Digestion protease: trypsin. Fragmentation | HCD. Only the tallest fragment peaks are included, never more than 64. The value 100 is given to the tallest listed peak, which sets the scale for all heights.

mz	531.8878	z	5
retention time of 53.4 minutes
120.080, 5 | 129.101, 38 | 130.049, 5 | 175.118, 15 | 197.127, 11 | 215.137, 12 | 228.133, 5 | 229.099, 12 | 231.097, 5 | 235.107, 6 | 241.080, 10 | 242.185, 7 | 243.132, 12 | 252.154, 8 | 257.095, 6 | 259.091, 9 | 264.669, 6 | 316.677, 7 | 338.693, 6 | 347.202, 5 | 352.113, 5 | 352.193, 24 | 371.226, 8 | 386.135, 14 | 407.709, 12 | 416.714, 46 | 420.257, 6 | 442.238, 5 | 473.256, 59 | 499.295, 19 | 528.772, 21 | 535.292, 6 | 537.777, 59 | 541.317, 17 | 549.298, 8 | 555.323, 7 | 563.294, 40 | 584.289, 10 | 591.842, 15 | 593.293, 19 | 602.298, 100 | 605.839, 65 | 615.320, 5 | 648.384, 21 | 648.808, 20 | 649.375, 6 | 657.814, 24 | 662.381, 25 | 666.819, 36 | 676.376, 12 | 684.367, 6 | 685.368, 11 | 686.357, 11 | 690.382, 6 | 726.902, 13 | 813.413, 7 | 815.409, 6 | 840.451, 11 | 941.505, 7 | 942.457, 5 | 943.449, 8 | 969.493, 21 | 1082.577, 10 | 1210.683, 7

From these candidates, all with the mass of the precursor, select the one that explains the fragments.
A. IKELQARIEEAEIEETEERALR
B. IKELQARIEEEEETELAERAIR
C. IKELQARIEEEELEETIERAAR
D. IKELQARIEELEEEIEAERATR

IKELQARIEELEEEIEAERATR (D). Match counts for b and y ions: 7 for A, 7 for B, 10 for C and 17 for D.

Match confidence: 0.98
Peaks accounted for:
175.118 y1+
347.202 y3+
252.154 y4++
316.677 y5++
352.193 y6++
416.714 y7++
473.256 y8++
537.777 y9++
602.298 y10++
666.819 y11++
242.185 b2+
371.226 b3+
420.257 b7++
541.317 b9++
605.839 b10++
662.381 b11++
726.902 b12++
615.320 y5-NH3+
685.368 y6-H2O+
686.357 y6-NH3+
407.709 y7-H2O++
528.772 y9-H2O++
593.293 y10-H2O++
657.814 y11-H2O++
215.137 int. EL-CO
231.097 int. EE-CO
241.080 int. EE-H2O
243.132 int. EL
259.091 int. EE